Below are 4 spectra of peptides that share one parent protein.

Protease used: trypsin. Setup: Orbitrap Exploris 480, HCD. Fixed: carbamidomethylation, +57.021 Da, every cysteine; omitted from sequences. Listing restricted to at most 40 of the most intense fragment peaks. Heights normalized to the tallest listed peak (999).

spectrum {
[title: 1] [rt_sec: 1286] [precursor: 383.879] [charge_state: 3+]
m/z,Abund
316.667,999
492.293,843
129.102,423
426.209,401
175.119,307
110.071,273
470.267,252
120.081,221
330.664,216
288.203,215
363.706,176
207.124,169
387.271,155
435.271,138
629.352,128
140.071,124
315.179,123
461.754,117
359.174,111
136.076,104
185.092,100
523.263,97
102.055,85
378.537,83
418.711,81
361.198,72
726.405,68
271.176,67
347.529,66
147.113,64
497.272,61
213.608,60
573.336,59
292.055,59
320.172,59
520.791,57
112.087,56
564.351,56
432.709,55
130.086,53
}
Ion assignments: Imm-E = 102.055, Imm-R-NH3 = 112.087, a2 = 129.102, Imm-Y = 136.076, y1 = 175.119, y2-NH3 = 271.176, y2 = 288.203, y3 = 387.271, y8²⁺ = 497.272, y5 = 573.336
Candidate: GVKYEGEVIR
Estimated probability: 99%
Other contenders: none close

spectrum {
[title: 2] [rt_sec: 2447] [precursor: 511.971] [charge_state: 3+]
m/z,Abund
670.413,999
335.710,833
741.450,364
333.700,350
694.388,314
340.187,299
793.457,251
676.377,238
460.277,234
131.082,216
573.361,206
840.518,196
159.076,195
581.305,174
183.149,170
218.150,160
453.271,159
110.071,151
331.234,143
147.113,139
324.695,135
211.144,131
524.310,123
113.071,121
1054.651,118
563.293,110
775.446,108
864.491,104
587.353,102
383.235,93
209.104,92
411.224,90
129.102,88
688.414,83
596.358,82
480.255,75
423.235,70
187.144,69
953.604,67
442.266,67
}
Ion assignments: Imm-H = 110.071, y1-H2O = 129.102, a2 = 131.082, y1 = 147.113, b2 = 159.076, int(PI-CO) = 183.149, int(AH) = 209.104, int(PI) = 211.144, y2 = 218.150, y3 = 331.234, y6²⁺ = 335.710, int(PIE) = 340.187, int(APIE) = 411.224, int(TLAH) = 423.235, y4-H2O = 442.266, int(PIEI) = 453.271, y4 = 460.277, b5 = 480.255, int(PIEIA) = 524.310, b6-H2O = 563.293, y5 = 573.361, b6 = 581.305, y11-H2O²⁺ = 587.353, y11²⁺ = 596.358, y6 = 670.413, b7-H2O = 676.377, y13²⁺ = 688.414, b7 = 694.388, y7 = 741.450, b8-H2O = 775.446, b8 = 793.457, y8 = 840.518, b9 = 864.491, y9 = 953.604, y10 = 1054.651
Candidate: GTLAHTIVAPIEIAK
Estimated probability: 99%
Other contenders: none close

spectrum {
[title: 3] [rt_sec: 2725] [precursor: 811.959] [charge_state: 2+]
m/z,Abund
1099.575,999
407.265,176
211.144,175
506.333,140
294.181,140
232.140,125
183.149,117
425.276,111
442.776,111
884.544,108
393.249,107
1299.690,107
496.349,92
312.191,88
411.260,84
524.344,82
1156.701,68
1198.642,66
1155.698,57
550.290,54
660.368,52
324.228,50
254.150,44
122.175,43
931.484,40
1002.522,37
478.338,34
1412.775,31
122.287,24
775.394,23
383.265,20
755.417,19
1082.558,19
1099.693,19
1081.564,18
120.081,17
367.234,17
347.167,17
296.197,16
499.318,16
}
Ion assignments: a2 = 183.149, b2 = 211.144, y2 = 232.140, int(PIT-H2O) = 294.181, int(PIT) = 312.191, b3 = 324.228, y3 = 347.167, b4-H2O = 407.265, int(PITV) = 411.260, b4 = 425.276, a5 = 496.349, b5-H2O = 506.333, b5 = 524.344, y11²⁺ = 550.290, y6 = 660.368, y15²⁺ = 755.417, y7 = 775.394, y9 = 931.484, y10 = 1002.522, y11-H2O = 1081.564, y11-H2O 13C = 1082.558, y11 = 1099.575, y12 = 1198.642, y13 = 1299.690, y14 = 1412.775
Candidate: LPITVPAGVDVTIDGR
Estimated probability: 99%
Other contenders: none close

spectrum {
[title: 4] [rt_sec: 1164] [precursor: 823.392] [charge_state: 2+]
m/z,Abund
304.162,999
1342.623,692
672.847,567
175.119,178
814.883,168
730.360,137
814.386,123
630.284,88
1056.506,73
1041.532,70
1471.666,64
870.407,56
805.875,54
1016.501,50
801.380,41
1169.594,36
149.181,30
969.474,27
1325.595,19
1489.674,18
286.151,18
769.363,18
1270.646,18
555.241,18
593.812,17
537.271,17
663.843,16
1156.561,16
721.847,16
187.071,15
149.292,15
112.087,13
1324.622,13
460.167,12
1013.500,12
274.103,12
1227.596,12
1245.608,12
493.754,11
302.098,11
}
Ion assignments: Imm-R-NH3 = 112.087, y1 = 175.119, b2 = 187.071, a3 = 274.103, y2-H2O = 286.151, b3 = 302.098, y2 = 304.162, b5 = 460.167, y8²⁺ = 493.754, y9²⁺ = 537.271, b6-H2O = 555.241, y10²⁺ = 593.812, y5 = 630.284, y12-H2O²⁺ = 663.843, y12²⁺ = 672.847, y13-NH3²⁺ = 721.847, y13²⁺ = 730.360, y6-NH3 = 769.363, parent-H2O²⁺ = 814.386, parent-NH3²⁺ = 814.883, y7-NH3 = 870.407, y8-NH3 = 969.474, b10 = 1016.501, y9-NH3 = 1056.506, y10-NH3 = 1169.594, b12 = 1227.596, y11-NH3 = 1270.646, b13-H2O = 1324.622, b13-NH3 = 1325.595, b13 = 1342.623, b14 = 1471.666
Candidate: GEDGTLSVTRPNDER
Estimated probability: 99%
Other contenders: none close

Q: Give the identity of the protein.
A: Large ribosomal subunit protein uL6 (rplF, D6B574, Streptomyces albidoflavus).

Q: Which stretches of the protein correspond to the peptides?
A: LPITVPAGVDVTIDGR (7-22), GTLAHTIVAPIEIAK (31-45), GEDGTLSVTRPNDER (46-60), GVKYEGEVIR (162-171).

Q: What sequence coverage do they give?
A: 31% of the protein: 56 of 179 residues.